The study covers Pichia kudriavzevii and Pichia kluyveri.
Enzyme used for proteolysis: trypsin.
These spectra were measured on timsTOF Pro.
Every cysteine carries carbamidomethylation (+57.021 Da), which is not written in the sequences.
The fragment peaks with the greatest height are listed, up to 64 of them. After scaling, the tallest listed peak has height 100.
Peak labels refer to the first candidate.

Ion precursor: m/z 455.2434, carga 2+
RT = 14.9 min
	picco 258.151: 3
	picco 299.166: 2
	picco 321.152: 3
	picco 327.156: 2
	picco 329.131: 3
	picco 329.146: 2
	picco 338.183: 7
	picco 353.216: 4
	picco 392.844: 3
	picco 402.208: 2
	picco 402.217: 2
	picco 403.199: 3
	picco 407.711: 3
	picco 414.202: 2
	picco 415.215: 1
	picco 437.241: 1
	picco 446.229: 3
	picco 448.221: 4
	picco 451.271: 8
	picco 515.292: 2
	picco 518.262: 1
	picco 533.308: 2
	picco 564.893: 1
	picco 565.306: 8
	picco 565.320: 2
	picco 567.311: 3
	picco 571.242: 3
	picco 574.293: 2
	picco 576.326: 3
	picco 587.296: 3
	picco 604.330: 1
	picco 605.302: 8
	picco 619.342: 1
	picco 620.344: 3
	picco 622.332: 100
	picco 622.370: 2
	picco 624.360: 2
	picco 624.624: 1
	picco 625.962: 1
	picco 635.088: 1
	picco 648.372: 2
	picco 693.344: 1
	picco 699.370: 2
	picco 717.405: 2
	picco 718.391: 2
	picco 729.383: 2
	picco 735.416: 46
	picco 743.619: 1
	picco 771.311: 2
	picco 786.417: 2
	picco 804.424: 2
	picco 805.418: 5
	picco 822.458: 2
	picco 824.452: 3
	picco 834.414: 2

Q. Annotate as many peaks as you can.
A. 338.183 -> y2, 451.271 -> y3, 565.306 -> y4, 622.332 -> y5, 735.416 -> y6, 822.458 -> y7, 321.152 -> y2-NH3, 605.302 -> y5-NH3, 718.391 -> y6-NH3, 804.424 -> y7-H2O, 805.418 -> y7-NH3, 446.229 -> prec-H2O(2+), 448.221 -> internal GNLY

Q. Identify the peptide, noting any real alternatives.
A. SSLGNLYR
P(correct): 0.99